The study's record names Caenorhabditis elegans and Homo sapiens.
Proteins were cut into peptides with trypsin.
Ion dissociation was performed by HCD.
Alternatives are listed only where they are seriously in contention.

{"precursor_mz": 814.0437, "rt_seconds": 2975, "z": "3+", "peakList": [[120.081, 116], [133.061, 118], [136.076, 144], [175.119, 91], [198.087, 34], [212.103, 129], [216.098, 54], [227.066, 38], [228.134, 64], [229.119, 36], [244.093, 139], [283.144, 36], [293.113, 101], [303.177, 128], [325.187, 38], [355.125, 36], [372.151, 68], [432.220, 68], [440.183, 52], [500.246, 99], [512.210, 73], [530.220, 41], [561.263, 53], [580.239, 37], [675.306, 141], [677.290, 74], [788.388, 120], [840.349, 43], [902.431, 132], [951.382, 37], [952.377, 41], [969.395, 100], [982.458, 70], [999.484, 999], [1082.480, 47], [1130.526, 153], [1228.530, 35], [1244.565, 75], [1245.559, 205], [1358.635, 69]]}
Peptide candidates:
1) DQQSAFYEILN[Deamidated]MPNLNEEQR (95%)
Mods: deamidation on N11 | Formula: C104H158N28O38S | Monoisotopic mass: 2439.1013 Da | Bonds covered: 17 of 19 | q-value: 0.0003 | Source protein: Immunoglobulin G-binding protein A (spa, P38507) | Order taken from the database: D1-Q2, S4-A5
Annotated peaks: {"y1": 175.119, "y2": 303.177, "y3": 432.220, "y4": 561.263, "y5": 675.306, "y6": 788.388, "y7": 902.431, "y8": 999.484, "y8++": 500.246, "y9": 1130.526, "y10": 1245.559, "y11": 1358.635, "b2": 244.093, "b3": 372.151, "b5": 530.220, "b6": 677.290, "b7": 840.349, "b8": 969.395, "b9": 1082.480, "y8-NH3": 982.458, "y10-NH3": 1228.530, "b2-NH3": 227.066, "b3-NH3": 355.125, "b5-H2O": 512.210, "b8-H2O": 951.382, "b8-NH3": 952.377, "a2": 216.098, "int. PN": 212.103, "int. NL": 228.134, "int. LN[Deamidated]": 229.119, "int. YE": 293.113, "int. PNL": 325.187, "int. FYE": 440.183, "immonium F": 120.081, "immonium Y": 136.076}